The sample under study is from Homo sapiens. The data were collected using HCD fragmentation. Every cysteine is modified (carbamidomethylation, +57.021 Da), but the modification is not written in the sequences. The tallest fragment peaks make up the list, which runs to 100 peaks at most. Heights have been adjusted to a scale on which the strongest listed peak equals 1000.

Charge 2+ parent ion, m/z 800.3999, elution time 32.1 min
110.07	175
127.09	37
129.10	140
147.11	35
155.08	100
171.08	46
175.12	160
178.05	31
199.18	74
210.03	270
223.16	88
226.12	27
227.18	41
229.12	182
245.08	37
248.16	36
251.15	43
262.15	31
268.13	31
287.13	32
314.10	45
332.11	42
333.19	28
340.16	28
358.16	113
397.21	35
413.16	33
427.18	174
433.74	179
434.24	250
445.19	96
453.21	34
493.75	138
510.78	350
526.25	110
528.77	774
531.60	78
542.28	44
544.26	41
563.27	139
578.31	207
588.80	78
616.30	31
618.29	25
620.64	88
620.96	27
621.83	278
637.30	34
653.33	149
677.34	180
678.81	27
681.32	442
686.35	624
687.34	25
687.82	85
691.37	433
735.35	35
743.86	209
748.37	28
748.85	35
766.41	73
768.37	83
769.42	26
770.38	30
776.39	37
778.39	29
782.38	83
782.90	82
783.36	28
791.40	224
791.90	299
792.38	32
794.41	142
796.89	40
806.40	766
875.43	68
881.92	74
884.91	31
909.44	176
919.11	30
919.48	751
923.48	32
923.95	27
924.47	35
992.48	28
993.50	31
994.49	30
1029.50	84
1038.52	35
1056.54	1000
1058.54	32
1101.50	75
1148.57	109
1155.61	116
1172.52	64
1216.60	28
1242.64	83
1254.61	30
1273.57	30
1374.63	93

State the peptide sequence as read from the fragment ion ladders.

The neutral mass calculated from the precursor m/z 800.3999 and charge 2+ is 1598.785 Da.

From the C-terminus, the y series, with water plus one proton (19.018) as its origin:
y1 175.12: +156.10 = R
y2 262.15: +87.03 = S
y3 333.19: +71.04 = A
y4 434.24: +101.05 = T
y5 563.27: +129.03 = E
y6 691.37: +128.10 = K
y7 806.40: +115.03 = D
y8 919.48: +113.08 = L/I
y9 1056.54: +137.06 = H
y10 1155.61: +99.07 = V
y11 1242.64: +87.03 = S
Remainder from the last y ion to MH+: 357.15 = unidentified residues

b series, N-terminal end first, starting from the mass of a proton (1.007):
b2 229.12: +228.11 = a mass that would fit D + L/I, or E + V, or M + P
b3 358.16: +129.04 = E
b4 445.19: +87.03 = S
b5 544.26: +99.07 = V
b6 681.32: +137.06 = H
b7 794.41: +113.09 = L/I
b8 909.44: +115.03 = D

So far the sequence reads [228.11]ESVHLDKETASR, with masses in place of the unread parts. Mass does not tell L from I, so L stands for either.

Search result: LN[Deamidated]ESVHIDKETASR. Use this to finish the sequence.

228.11 Da is LN[Deamidated], whose residues add up to 228.111.
Total: 1598.790 Da calculated, 1598.785 Da from the precursor.

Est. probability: 0.99
Peaks accounted for: 110.07 = immonium H, 175.12 = y1+, 223.16 = internal HI-CO, 229.12 = b2+, 245.08 = internal N[Deamidated]E, 251.15 = internal HI, 262.15 = y2+, 314.10 = internal N[Deamidated]ES-H2O, 332.11 = internal N[Deamidated]ES, 333.19 = y3+, 358.16 = b3+, 427.18 = b4-H2O+, 434.24 = y4+, 445.19 = b4+, 453.21 = internal ESVH, 526.25 = b5-H2O+, 528.77 = y9++, 544.26 = b5+, 563.27 = y5+, 578.31 = y10++, 621.83 = y11++, 653.33 = a6+, 677.34 = y12-H2O++, 681.32 = b6+, 686.35 = y12++, 691.37 = y6+, 735.35 = y13-NH3++, 743.86 = y13++, 766.41 = a7+, 776.39 = b7-H2O+, 791.40 = parent-H2O++, 791.90 = parent-NH3++, 794.41 = b7+, 806.40 = y7+, 909.44 = b8+, 919.48 = y8+, 1038.52 = y9-H2O+, 1056.54 = y9+, 1148.57 = b10-H2O+, 1155.61 = y10+, 1242.64 = y11+